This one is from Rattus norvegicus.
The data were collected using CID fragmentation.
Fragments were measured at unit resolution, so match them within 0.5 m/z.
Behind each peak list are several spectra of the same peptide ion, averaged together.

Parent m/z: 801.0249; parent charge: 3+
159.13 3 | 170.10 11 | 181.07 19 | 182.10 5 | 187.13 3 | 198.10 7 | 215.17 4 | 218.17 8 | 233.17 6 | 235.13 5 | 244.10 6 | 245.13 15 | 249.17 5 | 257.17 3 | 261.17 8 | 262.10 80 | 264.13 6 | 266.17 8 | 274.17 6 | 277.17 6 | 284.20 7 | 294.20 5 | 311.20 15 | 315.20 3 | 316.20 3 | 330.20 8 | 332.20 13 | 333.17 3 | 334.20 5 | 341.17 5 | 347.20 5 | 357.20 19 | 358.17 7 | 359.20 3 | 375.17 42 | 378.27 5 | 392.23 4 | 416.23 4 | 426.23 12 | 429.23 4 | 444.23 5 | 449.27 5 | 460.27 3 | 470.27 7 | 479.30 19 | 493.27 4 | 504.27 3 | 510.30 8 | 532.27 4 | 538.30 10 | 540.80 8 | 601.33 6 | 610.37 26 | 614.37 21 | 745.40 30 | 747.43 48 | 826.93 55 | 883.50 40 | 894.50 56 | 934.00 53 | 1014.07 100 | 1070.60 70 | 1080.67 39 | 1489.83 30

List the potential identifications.
NM[+15.9949]IC[+57.0215]TLYFDFWFHMFNAK
Assignment confidence: secure

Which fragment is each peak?
159.13 (imm W) | 218.17 (y2) | 244.10 (b2-H2O) | 245.13 (b2-NH3) | 262.10 (b2) | 315.20 (y3-NH3) | 332.20 (y3) | 347.20 (a3) | 357.20 (b3-H2O) | 375.17 (b3) | 479.30 (y4) | 540.80 (y8(2+)) | 610.37 (y5) | 614.37 (y9(2+)) | 745.40 (y11(2+) or b11-H2O(2+)) | 747.43 (y6) | 826.93 (y12(2+)) | 883.50 (y13(2+)) | 894.50 (y7) | 934.00 (y14(2+)) | 1014.07 (y15(2+)) | 1070.60 (y16(2+)) | 1080.67 (y8) | 1489.83 (y11)